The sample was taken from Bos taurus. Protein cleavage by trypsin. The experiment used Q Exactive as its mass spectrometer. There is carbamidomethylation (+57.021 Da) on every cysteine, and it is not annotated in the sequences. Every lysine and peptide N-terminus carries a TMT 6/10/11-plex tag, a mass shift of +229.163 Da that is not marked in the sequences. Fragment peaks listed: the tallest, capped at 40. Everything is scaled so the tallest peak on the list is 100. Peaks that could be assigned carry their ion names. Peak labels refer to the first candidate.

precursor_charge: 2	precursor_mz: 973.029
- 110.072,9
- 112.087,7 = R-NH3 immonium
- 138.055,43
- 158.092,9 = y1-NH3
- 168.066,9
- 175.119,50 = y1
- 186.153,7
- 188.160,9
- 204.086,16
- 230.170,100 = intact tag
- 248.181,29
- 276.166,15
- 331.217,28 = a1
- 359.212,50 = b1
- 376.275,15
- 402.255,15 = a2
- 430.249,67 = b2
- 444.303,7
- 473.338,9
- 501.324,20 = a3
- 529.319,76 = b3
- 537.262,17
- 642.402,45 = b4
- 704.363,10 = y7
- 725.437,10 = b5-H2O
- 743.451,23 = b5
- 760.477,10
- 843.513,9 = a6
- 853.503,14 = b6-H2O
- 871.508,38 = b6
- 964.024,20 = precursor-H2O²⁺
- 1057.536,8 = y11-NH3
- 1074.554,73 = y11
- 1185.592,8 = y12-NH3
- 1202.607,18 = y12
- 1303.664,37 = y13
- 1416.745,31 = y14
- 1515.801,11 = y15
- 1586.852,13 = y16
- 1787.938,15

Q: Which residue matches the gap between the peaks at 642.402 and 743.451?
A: The distance between the peaks is 101.049, which fits the residue mass of threonine (T), 101.048.

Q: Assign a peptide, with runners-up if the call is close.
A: Q[+0.9840]AVLTQPSSVSGSLGQR, probability 99%

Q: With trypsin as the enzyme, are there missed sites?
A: No missed cleavages.

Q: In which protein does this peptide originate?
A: IGLL1 protein (IGLL1, A4IFI0), residues 20 to 36 (not unique: other genes encoding it, 62).

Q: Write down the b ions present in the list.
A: b1, b2, b3, b4, b5 and b6.

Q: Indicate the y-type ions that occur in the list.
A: y1, y7, y11, y12, y13, y14, y15 and y16.